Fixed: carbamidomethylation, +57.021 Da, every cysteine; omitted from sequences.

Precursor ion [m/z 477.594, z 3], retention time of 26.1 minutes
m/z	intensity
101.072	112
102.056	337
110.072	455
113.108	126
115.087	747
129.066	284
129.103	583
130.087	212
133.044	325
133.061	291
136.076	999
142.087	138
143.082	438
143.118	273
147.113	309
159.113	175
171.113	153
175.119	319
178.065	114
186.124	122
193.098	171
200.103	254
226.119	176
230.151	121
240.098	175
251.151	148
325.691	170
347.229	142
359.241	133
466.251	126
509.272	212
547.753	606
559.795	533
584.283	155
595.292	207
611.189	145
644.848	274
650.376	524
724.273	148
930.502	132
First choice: AAGLTSGSARPN(+0.98)TVK, 95%
Monoisotopic mass: 1429.7525 Da
Bond coverage: 7 of 14
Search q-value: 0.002
Measured neutral mass: 1429.760 Da
Stretches of unproven order: G7-N12, T13-V14
Annotation: 147.113 y1 +K; 347.229 y3 +TV; 930.502 y9; 509.272 y10++ +S; 559.795 y11++ +T; 644.848 y13++ +GL; 143.082 b2 +AA; 200.103 b3 +G; 129.103 y1-H2O; 130.087 y1-NH3; 115.087 a2

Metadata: Proteins were subjected to digestion with trypsin. Note that the data were acquired on Q Exactive with HCD fragmentation.